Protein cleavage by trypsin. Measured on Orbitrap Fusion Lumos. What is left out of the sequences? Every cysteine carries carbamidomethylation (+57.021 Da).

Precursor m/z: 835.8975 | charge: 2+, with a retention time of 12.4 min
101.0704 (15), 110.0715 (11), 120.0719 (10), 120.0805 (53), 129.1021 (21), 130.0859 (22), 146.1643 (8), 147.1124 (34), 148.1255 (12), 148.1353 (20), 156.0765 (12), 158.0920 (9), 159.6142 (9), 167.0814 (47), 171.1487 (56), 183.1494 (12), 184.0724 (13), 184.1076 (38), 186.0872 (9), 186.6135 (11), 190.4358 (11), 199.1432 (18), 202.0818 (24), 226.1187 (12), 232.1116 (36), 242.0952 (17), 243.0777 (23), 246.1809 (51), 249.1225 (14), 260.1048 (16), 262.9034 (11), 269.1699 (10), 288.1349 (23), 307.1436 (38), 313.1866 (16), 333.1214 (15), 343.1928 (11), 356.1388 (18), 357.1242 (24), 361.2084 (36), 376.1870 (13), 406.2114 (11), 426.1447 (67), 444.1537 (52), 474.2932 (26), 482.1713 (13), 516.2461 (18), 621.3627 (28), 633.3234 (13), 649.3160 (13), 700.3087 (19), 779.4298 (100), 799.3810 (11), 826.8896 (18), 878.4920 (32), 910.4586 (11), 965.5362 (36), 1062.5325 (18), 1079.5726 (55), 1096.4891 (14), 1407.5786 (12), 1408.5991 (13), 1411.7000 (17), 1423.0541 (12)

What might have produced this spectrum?
QMNSMNSVGTFLDVK (confidence 99%)

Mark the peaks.
a1 = 101.0704, imm(F) = 120.0805, y1-H2O = 129.1021, y1-NH3 = 130.0859, y1 = 147.1124, internal-NS-H2O = 184.0724, internal-NS = 202.0818, a2 = 232.1116, b2-H2O = 242.0952, b2-NH3 = 243.0777, y2 = 246.1809, internal-TF = 249.1225, b2 = 260.1048, internal-MNS = 333.1214, y3-H2O = 343.1928, b3-H2O = 356.1388, b3-NH3 = 357.1242, y3 = 361.2084, internal-FLD = 376.1870, b4-NH3 = 444.1537, y4 = 474.2932, y5 = 621.3627, y12++ = 649.3160, y7 = 779.4298, precursor-H2O++ = 826.8896, y8 = 878.4920, y9 = 965.5362, y10-NH3 = 1062.5325, y10 = 1079.5726, b13-H2O = 1407.5786, b13-NH3 = 1408.5991, y13 = 1411.7000

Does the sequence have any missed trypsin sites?
No, none.